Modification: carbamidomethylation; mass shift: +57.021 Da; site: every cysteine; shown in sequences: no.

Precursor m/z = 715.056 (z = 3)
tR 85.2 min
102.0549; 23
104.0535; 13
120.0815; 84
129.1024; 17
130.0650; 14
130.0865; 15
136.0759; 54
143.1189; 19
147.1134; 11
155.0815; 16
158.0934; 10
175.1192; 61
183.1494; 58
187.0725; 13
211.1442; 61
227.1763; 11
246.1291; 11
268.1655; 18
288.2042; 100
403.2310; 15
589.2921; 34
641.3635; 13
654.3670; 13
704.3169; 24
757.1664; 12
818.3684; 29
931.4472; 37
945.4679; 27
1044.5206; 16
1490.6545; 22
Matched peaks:
175.1192 y1 +R
288.2042 y2 +I
403.2310 y3 +D
589.2921 y5 +AD
704.3169 y6 +D
818.3684 y7 +N
931.4472 y8 +I
1044.5206 y9 +L
211.1442 b2 +PI
641.3635 b6
158.0934 y1-NH3
183.1494 a2
155.0815 internal-PG
187.0725 internal-DA
227.1763 internal-LL
268.1655 internal-PGI
120.0815 imm F
136.0759 imm Y
Peptide candidates:
  PIYPGIFTPLLINDADDIR, probability 0.99
Modified residues: none
Monoisotopic mass: 2142.1361 Da
Backbone bonds with an ion: 10 of 18
Stretches of unproven order: P1-I2, Y3-I6, F7-L10, A15-D16

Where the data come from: Proteolysis was carried out with trypsin. MS used: Q Exactive.